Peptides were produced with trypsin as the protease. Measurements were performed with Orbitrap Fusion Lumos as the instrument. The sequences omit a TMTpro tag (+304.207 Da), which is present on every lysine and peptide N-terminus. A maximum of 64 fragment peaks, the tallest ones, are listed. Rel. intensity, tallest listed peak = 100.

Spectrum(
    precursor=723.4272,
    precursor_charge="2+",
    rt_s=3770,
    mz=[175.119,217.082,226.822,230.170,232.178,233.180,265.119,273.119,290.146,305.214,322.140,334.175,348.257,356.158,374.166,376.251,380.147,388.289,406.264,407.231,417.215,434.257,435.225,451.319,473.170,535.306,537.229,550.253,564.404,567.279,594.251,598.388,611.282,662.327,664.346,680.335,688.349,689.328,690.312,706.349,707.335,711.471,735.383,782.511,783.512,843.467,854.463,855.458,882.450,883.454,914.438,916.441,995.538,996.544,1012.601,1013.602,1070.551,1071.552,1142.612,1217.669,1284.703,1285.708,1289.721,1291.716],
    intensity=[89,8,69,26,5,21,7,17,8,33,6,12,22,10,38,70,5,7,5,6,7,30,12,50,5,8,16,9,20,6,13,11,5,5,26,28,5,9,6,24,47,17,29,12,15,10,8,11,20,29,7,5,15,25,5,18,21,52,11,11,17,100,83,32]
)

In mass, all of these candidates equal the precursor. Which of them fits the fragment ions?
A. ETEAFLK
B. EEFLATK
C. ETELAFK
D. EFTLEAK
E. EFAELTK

It is A, ETEAFLK. Count of matched b and y ions: 11 for A, 4 for B, 8 for C, 4 for D and 4 for E.

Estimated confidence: 99%
Fragment annotation: 305.214 (cleaved tag) | 406.264 (a1) | 434.257 (b1) | 451.319 (y1) | 535.306 (b2) | 564.404 (y2) | 664.346 (b3) | 711.471 (y3) | 735.383 (b4) | 782.511 (y4) | 854.463 (a5) | 882.450 (b5) | 995.538 (b6) | 1012.601 (y6)